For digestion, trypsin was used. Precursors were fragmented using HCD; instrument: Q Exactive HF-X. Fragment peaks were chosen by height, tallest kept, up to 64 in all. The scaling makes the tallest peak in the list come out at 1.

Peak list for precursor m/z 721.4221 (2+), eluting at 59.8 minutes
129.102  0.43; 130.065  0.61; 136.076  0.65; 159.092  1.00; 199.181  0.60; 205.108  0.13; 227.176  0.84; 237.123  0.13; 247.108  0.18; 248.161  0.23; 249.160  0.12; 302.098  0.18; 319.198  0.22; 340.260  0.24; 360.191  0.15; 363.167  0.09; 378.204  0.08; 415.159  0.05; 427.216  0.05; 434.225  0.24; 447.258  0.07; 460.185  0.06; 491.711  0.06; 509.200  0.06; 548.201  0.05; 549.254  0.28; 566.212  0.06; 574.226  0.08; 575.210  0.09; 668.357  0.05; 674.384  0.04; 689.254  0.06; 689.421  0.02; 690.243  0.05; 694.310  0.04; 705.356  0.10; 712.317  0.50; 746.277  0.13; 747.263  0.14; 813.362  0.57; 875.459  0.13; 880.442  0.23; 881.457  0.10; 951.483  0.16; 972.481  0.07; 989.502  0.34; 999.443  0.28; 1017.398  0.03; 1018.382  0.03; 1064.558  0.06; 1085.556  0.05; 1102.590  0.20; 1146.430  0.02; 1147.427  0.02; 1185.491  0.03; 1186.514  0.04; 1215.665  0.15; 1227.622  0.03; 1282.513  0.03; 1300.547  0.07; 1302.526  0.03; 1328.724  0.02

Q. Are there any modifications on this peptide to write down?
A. No, there is none to report.

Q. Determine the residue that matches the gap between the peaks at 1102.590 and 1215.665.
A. The observed gap, 113.075, agrees with the residue mass of leucine or isoleucine (L/I), 113.084.

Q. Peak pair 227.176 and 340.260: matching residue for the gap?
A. Subtraction gives 113.084, which matches the residue mass of leucine or isoleucine (L/I) (113.084).

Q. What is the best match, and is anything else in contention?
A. {"ILLLNNSNLNSVK": "99%"}

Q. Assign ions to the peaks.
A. 447.258 y4, 674.384 y6 +NL, 875.459 y8 +NS, 989.502 y9 +N, 1102.590 y10 +L, 1215.665 y11 +L, 227.176 b2 +IL, 340.260 b3 +L, 129.102 y1-H2O, 972.481 y9-NH3, 1085.556 y10-NH3, 199.181 a2
Apparently also in the isolation window: QYANDNGVDGEWTYDDATK (3+), giving 248.161 y2, 319.198 y3, 363.167 b3, 434.225 y4, 549.254 y5, 712.317 y6, 813.362 y7, 999.443 y8